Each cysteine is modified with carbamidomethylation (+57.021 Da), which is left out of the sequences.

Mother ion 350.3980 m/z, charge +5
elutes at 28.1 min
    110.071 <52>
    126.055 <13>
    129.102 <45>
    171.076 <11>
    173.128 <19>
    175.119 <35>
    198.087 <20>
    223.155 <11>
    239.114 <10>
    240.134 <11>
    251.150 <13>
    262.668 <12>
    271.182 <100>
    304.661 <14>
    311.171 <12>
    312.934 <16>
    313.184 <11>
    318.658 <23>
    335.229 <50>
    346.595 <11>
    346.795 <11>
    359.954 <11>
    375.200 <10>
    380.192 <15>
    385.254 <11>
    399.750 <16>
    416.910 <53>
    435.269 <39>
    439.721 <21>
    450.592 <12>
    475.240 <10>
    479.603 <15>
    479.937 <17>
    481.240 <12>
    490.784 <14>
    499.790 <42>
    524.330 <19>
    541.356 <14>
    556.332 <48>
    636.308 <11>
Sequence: [-17.0265]-QSLSTHLEAEKPLRR - 90%
Mods: cyclisation to pyroglutamate on the N-terminus | Theoretical neutral mass: 1746.9377 Da | Error: +9.1 ppm | Bond coverage: 10 of 14 | From protein: bMERB domain-containing protein 1 (BMERB1, Q96MC5) | Observed mass: 1746.954 Da
Peak annotations:
    110.071 <52> imm(H)
    126.055 <13> ?
    129.102 <45> ?
    171.076 <11> a2
    173.128 <19> ?
    175.119 <35> y1
    198.087 <20> ?
    223.155 <11> HL-CO internal
    239.114 <10> TH internal
    240.134 <11> ?
    251.150 <13> HL internal
    262.668 <12> y4-NH3++
    271.182 <100> y4++
    304.661 <14> ?
    311.171 <12> ?
    312.934 <16> ?
    313.184 <11> ?
    318.658 <23> ?
    335.229 <50> y5++
    346.595 <11> ?
    346.795 <11> parent-H2O^5
    359.954 <11> ?
    375.200 <10> ?
    380.192 <15> HLE internal
    385.254 <11> ?
    399.750 <16> y6++
    416.910 <53> y10+++
    435.269 <39> y7++
    439.721 <21> ?
    450.592 <12> y11+++
    475.240 <10> ?
    479.603 <15> y12+++
    479.937 <17> y12+++ M+1
    481.240 <12> THLE internal
    490.784 <14> y8-H2O++
    499.790 <42> y8++
    524.330 <19> y4-NH3
    541.356 <14> y4
    556.332 <48> y9++
    636.308 <11> ?

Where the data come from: The sample is from Homo sapiens. The sample was digested using trypsin. Ions fragmented via HCD.